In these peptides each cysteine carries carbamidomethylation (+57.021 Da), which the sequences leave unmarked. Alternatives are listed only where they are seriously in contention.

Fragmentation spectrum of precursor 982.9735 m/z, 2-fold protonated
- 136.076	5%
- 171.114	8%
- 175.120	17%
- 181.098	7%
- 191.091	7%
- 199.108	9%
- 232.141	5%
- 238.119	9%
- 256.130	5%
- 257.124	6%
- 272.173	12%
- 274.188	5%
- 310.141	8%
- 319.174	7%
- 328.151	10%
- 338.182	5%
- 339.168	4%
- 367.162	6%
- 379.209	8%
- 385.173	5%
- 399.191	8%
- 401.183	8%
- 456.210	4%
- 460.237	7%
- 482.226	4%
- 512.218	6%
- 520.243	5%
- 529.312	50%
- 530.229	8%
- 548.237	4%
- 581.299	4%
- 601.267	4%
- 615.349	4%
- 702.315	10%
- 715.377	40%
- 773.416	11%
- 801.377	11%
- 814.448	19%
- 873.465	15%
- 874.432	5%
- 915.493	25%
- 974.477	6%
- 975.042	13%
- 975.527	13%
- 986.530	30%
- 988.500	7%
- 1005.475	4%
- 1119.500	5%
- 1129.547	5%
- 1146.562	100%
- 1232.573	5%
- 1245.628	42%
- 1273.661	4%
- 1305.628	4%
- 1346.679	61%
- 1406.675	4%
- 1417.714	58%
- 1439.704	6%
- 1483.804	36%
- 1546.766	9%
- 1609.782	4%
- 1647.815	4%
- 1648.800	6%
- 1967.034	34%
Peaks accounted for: 175.120 -> y1 +R | 232.141 -> y2 +G | 319.174 -> y3 +S | 529.312 -> y5 +PL | 715.377 -> y7 +GE | 814.448 -> y8 +V | 915.493 -> y9 +T | 986.530 -> y10 +A | 1146.562 -> y11 +C | 1245.628 -> y12 +V | 1346.679 -> y13 +T | 1417.714 -> y14 +A | 1546.766 -> y15 +E | 1647.815 -> y16 +T | 548.237 -> b5 | 401.183 -> b4-H2O | 530.229 -> b5-H2O | 601.267 -> b6-H2O | 702.315 -> b7-H2O | 801.377 -> b8-H2O | 1232.573 -> b12-H2O | 520.243 -> a5 | 171.114 -> internal PT-CO | 181.098 -> internal PT-H2O | 199.108 -> internal PT | 238.119 -> internal GPT-H2O | 256.130 -> internal GPT | 310.141 -> internal PTE-H2O | 328.151 -> internal PTE | 385.173 -> internal GPTE | 399.191 -> internal PTEA | 136.076 -> imm. Y
Call: YGPTEATVCATVGEPLSGR (almost certain, 99%)
PTMs: only the fixed ones
Cleavages seen: 14 of 18
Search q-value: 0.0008
Neutral mass: 1963.932 Da
Residues whose order the peaks leave open: Y1-P3, G13-E14, P15-L16

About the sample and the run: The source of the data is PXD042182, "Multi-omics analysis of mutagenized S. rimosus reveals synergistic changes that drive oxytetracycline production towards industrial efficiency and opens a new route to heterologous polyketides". The biological source of the sample is Streptomyces rimosus subsp. rimosus. Recorded for this sample: material: cells. Protein cleavage by trypsin. Mass spectrometer: Q Exactive HF. Charge deconvolution was applied to those fragments whose charge was readable.